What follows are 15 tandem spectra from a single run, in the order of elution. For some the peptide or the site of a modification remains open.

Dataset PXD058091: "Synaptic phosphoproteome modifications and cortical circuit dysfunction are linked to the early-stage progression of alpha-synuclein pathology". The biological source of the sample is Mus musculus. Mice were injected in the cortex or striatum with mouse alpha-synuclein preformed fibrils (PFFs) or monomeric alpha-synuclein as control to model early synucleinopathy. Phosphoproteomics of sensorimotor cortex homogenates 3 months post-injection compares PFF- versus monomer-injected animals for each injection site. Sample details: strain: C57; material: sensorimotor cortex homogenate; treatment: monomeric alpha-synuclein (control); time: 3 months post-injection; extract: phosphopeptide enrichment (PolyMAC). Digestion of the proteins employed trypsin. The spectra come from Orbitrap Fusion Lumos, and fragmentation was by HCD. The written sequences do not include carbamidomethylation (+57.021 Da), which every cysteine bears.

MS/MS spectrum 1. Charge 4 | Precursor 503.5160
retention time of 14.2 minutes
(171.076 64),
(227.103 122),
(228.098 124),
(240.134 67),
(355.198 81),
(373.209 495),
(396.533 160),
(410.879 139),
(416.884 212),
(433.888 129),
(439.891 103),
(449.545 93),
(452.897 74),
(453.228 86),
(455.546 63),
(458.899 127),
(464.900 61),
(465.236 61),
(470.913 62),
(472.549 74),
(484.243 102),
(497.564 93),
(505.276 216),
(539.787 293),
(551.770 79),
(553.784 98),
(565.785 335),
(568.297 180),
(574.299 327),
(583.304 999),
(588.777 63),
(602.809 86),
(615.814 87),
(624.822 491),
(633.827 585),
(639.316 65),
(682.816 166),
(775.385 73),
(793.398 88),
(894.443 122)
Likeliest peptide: RALTDPVQGAPCSAEALVR
Posterior probability: 60%
Ions assigned:
633.827	b12++
373.209	y7++
624.822	b12-H2O++
565.785	y11++
505.276	b10++
453.228	y8++

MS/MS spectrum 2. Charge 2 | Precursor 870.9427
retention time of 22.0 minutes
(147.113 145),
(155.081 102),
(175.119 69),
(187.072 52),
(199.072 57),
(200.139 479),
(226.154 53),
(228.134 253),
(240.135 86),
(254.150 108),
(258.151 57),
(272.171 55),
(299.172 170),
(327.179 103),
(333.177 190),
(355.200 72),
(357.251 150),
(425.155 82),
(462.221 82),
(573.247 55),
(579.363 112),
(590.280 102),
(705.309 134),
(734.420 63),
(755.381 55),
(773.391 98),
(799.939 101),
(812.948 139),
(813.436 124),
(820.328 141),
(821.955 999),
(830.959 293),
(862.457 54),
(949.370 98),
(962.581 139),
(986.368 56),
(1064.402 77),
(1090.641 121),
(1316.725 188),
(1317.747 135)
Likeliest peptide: TRS(+79.97)PEQPGTKPPLPR
Posterior probability: 95%
Ions assigned:
821.955	precursor-H3PO4++
1316.725	y12
962.581	y9
1090.641	y10
579.363	y5
327.179	b3-H3PO4
425.155	b3
175.119	y1
258.151	b2
272.171	y2
573.247	b10-NH3++

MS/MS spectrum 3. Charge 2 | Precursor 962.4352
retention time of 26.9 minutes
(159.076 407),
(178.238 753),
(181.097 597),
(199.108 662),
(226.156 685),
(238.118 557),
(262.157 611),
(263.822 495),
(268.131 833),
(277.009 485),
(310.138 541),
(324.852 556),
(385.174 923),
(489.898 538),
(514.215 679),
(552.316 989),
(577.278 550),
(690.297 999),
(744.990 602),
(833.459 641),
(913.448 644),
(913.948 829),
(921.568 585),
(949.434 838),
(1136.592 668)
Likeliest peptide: KPASVS(+79.97)PTTPTSPTEGEAS
Posterior probability: 50%
Also possible: KPAS(+79.97)VSPTTPTSPTEGEAS (5%)
Positional isomers that this scan does not fully resolve.
Ions assigned (top candidate):
690.297	y7
552.316	b6-H3PO4
385.174	int(PTEG)
949.434	b9
913.948	precursor-H3PO4++ isotope
226.156	b2
514.215	int(PTEGE)
1136.592	b12-H3PO4
913.448	precursor-H3PO4++
159.076	y2-H2O

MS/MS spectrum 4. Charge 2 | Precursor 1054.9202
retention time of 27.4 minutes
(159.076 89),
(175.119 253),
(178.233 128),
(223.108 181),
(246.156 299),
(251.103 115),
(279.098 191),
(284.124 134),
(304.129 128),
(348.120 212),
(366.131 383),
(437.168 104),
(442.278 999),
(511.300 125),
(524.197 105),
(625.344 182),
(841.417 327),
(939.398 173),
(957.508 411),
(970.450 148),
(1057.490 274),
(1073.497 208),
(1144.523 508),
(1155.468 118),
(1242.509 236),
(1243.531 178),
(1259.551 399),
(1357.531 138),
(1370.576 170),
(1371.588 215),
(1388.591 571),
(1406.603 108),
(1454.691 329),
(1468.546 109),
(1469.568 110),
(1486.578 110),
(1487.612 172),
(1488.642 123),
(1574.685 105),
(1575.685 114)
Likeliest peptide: ASYDSVEDSSESENS(+79.97)PVAR
Posterior probability: 99%
Ions assigned:
442.278	y4
1388.591	y13-H3PO4
1144.523	y11-H3PO4
1259.551	y12-H3PO4
366.131	int(SYD)
841.417	y8-H3PO4
246.156	y2
1057.490	y10-H3PO4
175.119	y1
1242.509	y11
348.120	int(SYD-H2O)
279.098	int(YD)
625.344	y6-H3PO4
223.108	int(SY-CO)
939.398	y8
970.450	y9-H3PO4
1357.531	y12
304.129	b3-H2O
511.300	y5-H3PO4
1155.468	y10
251.103	int(SY)
1575.685	y15-H3PO4 isotope
1486.578	y13
1468.546	y13-H2O
1574.685	y15-H3PO4
524.197	b5
437.168	b4
159.076	b2

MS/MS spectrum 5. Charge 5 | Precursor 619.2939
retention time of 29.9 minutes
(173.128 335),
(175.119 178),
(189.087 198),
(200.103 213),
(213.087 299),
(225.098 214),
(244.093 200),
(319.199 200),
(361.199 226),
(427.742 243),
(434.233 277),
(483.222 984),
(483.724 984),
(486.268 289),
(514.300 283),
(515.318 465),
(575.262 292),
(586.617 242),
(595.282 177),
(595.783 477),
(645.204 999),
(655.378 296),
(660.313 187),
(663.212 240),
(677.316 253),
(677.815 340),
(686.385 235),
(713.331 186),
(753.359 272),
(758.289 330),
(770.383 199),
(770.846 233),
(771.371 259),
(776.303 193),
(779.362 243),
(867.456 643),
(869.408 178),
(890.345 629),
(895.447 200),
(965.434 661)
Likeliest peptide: AQPSDNAPEKGNKSPSPPPDGS(+79.97)PAATPEIR
Posterior probability: 20%
Also possible: AQPSDNAPEKGNKSPS(+79.97)PPPDGSPAATPEIR (15%); AQPSDNAPEKGNKS(+79.97)PSPPPDGSPAATPEIR (15%)
Positional isomers that this scan does not fully resolve.
Ions assigned (top candidate):
514.300	y4
771.371	y22+++
427.742	y8++
686.385	y6
200.103	b2
175.119	y1

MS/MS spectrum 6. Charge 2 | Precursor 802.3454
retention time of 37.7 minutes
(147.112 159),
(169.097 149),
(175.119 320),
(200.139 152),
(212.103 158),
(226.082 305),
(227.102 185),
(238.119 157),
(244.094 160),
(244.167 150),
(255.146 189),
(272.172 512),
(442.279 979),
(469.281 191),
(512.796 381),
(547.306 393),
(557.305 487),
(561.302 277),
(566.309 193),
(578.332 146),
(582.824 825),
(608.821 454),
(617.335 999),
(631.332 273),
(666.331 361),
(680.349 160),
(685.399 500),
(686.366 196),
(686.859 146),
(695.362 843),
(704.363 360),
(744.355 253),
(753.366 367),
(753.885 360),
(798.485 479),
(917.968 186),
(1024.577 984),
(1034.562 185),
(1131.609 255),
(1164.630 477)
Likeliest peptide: SSS(+79.97)AS(+79.97)PELKDGLPR
Posterior probability: 90%
Also possible: S(+79.97)SSAS(+79.97)PELKDGLPR (5%)
Positional isomers that this scan does not fully resolve.
Ions assigned (top candidate):
1024.577	y9
442.279	y4
582.824	y11-H3PO4++
272.172	y2
685.399	y6
557.305	y5
798.485	y7
1164.630	y11-H3PO4
547.306	y10-H3PO4++
512.796	y9++
175.119	y1
255.146	y2-NH3
227.102	int(PE)
244.094	b3-H3PO4

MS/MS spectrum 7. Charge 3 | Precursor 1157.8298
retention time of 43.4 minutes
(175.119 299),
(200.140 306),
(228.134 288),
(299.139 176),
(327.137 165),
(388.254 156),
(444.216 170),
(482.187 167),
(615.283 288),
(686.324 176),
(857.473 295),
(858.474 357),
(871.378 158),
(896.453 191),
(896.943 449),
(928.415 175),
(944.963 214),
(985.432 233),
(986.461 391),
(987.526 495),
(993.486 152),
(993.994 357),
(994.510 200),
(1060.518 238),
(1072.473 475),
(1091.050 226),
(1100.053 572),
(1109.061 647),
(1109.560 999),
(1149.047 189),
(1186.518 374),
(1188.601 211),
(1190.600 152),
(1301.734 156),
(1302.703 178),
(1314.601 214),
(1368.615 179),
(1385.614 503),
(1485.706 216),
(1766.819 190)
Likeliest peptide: YY(+79.97)SEGESAGGGSSSSPPPPLVAQNSGGGGAAGGGPGDR
Posterior probability: 25%
Also possible: YYSEGESAGGGSSSS(+79.97)PPPPLVAQNSGGGGAAGGGPGDR (15%); YYSEGES(+79.97)AGGGSSSSPPPPLVAQNSGGGGAAGGGPGDR (15%); YYS(+79.97)EGESAGGGSSSSPPPPLVAQNSGGGGAAGGGPGDR (15%)
Positional isomers that this scan does not fully resolve.
Ions assigned (top candidate):
1385.614	y17
1072.473	y14
1186.518	y15
993.994	y23++ isotope
175.119	y1
615.283	y7
985.432	y13
944.963	y22++
1314.601	y16
896.453	y21++
1368.615	y17-NH3
299.139	y7-H2O++
686.324	y8
928.415	y12
444.216	y4
993.486	y23++

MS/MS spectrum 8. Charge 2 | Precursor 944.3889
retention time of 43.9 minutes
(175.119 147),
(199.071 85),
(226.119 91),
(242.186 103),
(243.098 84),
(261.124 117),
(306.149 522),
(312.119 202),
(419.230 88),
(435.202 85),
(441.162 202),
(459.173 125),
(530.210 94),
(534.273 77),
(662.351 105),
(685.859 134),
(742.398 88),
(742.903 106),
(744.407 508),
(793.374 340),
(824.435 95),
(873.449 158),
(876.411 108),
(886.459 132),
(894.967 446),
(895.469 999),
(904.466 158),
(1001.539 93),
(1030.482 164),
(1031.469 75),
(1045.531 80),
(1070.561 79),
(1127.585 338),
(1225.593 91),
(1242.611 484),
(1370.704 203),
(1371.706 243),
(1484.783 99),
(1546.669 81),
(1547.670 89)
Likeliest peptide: (+42.01)-AESEAETPGT(+79.97)PGEFESK
Posterior probability: 70%
Also possible: (+42.01)-AESEAET(+79.97)PGTPGEFESK (15%)
Positional isomers that this scan does not fully resolve.
Ions assigned (top candidate):
793.374	y7
312.119	b3-H2O
441.162	b4-H2O
1030.482	y10-H3PO4
459.173	b4
876.411	y8-H3PO4
530.210	b5
1547.670	y15-H3PO4
243.098	b2

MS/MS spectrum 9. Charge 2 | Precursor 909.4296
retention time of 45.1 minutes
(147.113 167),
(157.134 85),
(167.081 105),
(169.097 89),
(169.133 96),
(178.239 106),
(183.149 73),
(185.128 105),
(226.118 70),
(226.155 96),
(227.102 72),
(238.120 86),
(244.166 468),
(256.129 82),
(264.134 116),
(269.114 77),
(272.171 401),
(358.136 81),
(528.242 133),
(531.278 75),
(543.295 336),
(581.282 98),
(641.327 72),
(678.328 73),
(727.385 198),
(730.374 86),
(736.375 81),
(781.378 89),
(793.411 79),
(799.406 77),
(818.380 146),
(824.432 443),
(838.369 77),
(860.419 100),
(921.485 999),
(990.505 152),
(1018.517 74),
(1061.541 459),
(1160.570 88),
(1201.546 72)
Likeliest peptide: ALSSGGSVAS(+79.97)PPPSPAMPK
Posterior probability: 99%
Ions assigned:
921.485	y9
244.166	y2
1061.541	y11-H3PO4
824.432	y8
543.295	y5
727.385	y7
147.113	y1
990.505	y10-H3PO4
185.128	b2
226.155	y2-H2O
169.097	int(PA)
730.374	b9
238.120	int(SPA-H2O)
157.134	a2
256.129	int(SPA)
531.278	y11-H3PO4++
641.327	b8-H2O

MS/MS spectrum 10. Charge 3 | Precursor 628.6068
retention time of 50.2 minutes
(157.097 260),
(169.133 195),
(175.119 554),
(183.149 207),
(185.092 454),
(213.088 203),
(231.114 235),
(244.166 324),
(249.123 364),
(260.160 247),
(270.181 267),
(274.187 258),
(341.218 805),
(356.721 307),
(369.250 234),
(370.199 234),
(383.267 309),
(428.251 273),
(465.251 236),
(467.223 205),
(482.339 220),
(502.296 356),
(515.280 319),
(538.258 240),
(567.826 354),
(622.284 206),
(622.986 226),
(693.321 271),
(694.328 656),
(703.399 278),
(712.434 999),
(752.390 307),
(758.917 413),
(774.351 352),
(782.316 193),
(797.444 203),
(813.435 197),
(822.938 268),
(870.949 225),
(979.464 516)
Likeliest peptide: SPSDLS(+79.97)PES(+79.97)PVLSSPPK
Posterior probability: 65%
Also possible: SPS(+79.97)DLSPES(+79.97)PVLSSPPK (5%); SPS(+79.97)DLS(+79.97)PESPVLSSPPK (5%)
Positional isomers that this scan does not fully resolve.
Ions assigned (top candidate):
341.218	y3
185.092	b2
244.166	y2
515.280	y5
428.251	y4
157.097	a2

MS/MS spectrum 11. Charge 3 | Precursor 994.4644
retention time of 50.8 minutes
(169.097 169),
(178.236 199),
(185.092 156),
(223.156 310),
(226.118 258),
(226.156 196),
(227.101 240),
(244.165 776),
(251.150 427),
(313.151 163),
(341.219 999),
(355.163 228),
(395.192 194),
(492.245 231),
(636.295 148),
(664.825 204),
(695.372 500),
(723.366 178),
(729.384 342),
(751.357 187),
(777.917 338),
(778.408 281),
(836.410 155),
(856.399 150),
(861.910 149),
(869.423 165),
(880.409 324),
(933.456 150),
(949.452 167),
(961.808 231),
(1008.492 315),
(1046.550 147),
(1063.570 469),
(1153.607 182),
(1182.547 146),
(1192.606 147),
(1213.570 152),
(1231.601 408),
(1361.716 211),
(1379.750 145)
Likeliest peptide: HLEELEEKS(+79.97)AT(+79.97)PPPAEPASLPQEPPK
Posterior probability: 90%
Ions assigned:
341.219	y3
244.165	y2
695.372	y6
1063.570	y10
251.150	b2
729.384	y14++
777.917	y15++
880.409	b7
1008.492	b8
223.156	a2
226.118	int(PQ)
227.101	int(EP)
492.245	int(PPPAE)
961.808	precursor-H3PO4+++
355.163	int(PQE)
226.156	y2-H2O
395.192	int(PPAE)
751.357	b6
723.366	a6
169.097	int(PA)
1046.550	y10-NH3
1192.606	y11

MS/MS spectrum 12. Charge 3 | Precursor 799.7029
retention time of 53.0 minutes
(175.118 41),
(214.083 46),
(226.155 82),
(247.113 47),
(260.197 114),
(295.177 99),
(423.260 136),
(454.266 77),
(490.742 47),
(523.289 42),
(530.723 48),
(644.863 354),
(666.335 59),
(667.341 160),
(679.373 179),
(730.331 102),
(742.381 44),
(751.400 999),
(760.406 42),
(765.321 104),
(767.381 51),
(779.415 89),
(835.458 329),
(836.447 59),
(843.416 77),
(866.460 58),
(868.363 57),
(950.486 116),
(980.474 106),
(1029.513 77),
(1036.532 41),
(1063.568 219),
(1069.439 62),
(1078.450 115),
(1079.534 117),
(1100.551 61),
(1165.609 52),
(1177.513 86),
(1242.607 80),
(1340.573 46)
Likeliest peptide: RSS(+79.97)AGSLESNVEGSIISSPHM(+15.99)R
Posterior probability: 30%
Also possible: RS(+79.97)SAGSLESNVEGSIISSPHM(+15.99)R (30%); RSSAGS(+79.97)LESNVEGSIISSPHM(+15.99)R (25%)
Positional isomers that this scan does not fully resolve.
Ions assigned (top candidate):
730.331	y6
779.415	y7-CH4SO
843.416	y7
1069.439	b10
1100.551	y10
666.335	y6-CH4SO
868.363	b8
175.118	y1

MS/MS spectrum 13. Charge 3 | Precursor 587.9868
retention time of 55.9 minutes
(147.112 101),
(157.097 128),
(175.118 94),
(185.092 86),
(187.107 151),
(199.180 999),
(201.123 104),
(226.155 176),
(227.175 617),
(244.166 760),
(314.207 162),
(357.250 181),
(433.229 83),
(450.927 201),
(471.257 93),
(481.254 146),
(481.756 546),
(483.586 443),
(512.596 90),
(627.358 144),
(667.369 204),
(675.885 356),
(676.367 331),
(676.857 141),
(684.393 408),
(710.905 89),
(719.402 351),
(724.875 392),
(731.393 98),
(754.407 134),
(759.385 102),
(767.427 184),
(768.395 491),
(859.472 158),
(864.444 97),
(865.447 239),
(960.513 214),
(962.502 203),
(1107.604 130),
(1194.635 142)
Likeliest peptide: LLSPGTSKIT(+79.97)PTELPK
Posterior probability: 80%
Also possible: LLSPGTS(+79.97)KITPTELPK (5%)
Positional isomers that this scan does not fully resolve.
Ions assigned (top candidate):
199.180	a2
244.166	y2
227.175	b2
768.395	y14++
483.586	y13+++
684.393	y6
724.875	y13++
675.885	y13-H3PO4++
719.402	y14-H3PO4++
667.369	y6-NH3
767.427	b8-NH3
357.250	y3
226.155	y2-H2O
314.207	b3
627.358	y12-H3PO4++
157.097	int(SP-CO)
201.123	int(LS)
759.385	y14-H2O++
147.112	y1
471.257	int(PGTSK)
512.596	y14+++
710.905	b14-H3PO4++
185.092	int(SP)

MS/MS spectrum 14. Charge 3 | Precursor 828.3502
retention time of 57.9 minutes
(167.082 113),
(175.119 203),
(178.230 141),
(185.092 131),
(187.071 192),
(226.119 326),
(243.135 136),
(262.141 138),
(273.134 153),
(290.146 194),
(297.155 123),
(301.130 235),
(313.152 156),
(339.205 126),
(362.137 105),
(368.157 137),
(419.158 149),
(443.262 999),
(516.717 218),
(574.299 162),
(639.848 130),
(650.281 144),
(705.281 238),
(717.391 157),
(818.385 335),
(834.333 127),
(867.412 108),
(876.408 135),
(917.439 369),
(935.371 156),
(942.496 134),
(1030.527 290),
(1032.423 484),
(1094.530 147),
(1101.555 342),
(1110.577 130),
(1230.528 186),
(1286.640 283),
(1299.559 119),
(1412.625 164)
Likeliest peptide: (-17.03)-QSYGESPQLLS(+79.97)PTPTEGDQDDR
Posterior probability: 95%
Ions assigned:
1032.423	y9
705.281	y6
516.717	y9++
175.119	y1
290.146	y2
1230.528	y11
1412.625	y13-H3PO4
935.371	y8
313.152	int(SPQ)
419.158	b4
650.281	y12-H3PO4++
834.333	y7
339.205	int(PQL)
1299.559	y12-H3PO4
362.137	b3
Probably co-isolated: LEQGQAIDDLMPAQK [z=2] - b2 243.135, y4 443.262, y5 574.299, y8 917.439, y9 1030.527, y12 1286.640

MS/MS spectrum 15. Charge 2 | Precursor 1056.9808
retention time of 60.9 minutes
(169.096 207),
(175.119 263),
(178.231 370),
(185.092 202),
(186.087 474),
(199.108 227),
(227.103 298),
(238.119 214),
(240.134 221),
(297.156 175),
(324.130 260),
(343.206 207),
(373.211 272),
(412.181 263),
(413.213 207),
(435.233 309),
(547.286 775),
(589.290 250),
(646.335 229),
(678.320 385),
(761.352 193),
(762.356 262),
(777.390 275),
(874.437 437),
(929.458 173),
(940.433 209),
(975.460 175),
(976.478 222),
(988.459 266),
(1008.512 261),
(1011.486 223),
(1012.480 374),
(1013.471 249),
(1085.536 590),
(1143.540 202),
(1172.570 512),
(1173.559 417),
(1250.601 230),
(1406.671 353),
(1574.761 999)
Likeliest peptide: NASS(+79.97)VPASFSPNPVMPSTSR
Posterior probability: 65%
Also possible: NAS(+79.97)SVPASFSPNPVMPSTSR (30%)
Positional isomers that this scan does not fully resolve.
Ions assigned (top candidate):
1574.761	y15
547.286	y5
1085.536	y10
1172.570	y11
186.087	b2
874.437	y8
678.320	y6
1406.671	y13
777.390	y7
175.119	y1
169.096	int(PA)
185.092	int(SP)